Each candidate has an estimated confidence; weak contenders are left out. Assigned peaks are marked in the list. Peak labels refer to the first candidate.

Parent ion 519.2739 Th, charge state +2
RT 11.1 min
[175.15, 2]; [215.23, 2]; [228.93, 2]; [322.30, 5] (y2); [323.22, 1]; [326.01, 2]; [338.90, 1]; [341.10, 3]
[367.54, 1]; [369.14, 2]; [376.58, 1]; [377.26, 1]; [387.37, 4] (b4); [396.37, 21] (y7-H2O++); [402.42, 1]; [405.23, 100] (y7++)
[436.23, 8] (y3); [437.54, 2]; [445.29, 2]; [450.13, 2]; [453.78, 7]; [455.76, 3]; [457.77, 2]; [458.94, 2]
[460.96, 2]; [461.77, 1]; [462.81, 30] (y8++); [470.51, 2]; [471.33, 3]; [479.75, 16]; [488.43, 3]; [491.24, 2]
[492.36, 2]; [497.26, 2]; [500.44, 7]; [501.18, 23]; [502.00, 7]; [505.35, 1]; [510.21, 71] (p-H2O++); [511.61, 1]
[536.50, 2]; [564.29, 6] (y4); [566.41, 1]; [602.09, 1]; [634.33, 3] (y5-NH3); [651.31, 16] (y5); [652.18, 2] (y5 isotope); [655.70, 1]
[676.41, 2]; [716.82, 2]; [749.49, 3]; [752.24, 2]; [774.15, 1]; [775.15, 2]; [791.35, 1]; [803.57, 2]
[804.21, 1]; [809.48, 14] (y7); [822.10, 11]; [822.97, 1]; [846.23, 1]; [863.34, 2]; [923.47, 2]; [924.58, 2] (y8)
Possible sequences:
1. LDGTSKNFR | 0.99
Chemical formula: C44H72N14O15
Theoretical neutral mass: 1036.5302 Da
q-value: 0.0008
Protein: Large ribosomal subunit assembly factor BipA (bipA, A0A2T5IRC9)
Protein positions: 246-254
Precursor neutral mass: 1036.533 Da
Order not shown by the fragments: G3-T4, F8-R9

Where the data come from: The sample was taken from Trichococcus patagoniensis. Sample conditions: strain: DSM 18806T; material: cells; treatment: growth at 0 °C; extract: French press lysate, in-gel tryptic digest; fraction: gel slice a. The protease used was trypsin. These are CID spectra acquired on LTQ Orbitrap. Expect fragment mass errors of up to 0.5 m/z.